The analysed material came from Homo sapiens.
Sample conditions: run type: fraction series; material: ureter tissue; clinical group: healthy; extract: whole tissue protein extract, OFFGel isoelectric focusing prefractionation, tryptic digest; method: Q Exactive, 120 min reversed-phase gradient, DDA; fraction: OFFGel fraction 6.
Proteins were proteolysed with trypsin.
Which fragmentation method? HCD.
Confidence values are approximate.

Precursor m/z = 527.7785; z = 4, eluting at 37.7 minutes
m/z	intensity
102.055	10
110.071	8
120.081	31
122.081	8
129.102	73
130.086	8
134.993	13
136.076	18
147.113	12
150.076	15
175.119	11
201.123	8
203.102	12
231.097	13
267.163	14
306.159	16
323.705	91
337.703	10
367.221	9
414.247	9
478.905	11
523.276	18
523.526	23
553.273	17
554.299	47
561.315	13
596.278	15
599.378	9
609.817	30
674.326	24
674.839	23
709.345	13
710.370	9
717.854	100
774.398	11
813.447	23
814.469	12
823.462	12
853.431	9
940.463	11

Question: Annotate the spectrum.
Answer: 175.119 y1, 306.159 y2, 553.273 y8++, 609.817 y9++, 717.854 y11++, 478.905 y11+++, 774.398 y12++, 414.247 b3, 561.315 b4, 337.703 b5++, 709.345 y11-NH3++, 523.276 precursor-H2O++++, 523.526 precursor-NH3++++, 201.123 internal-LS, 102.055 imm(E), 120.081 imm(F)

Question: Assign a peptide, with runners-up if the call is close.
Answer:
#1 RKEFLSELQRKEEEMR [0.99]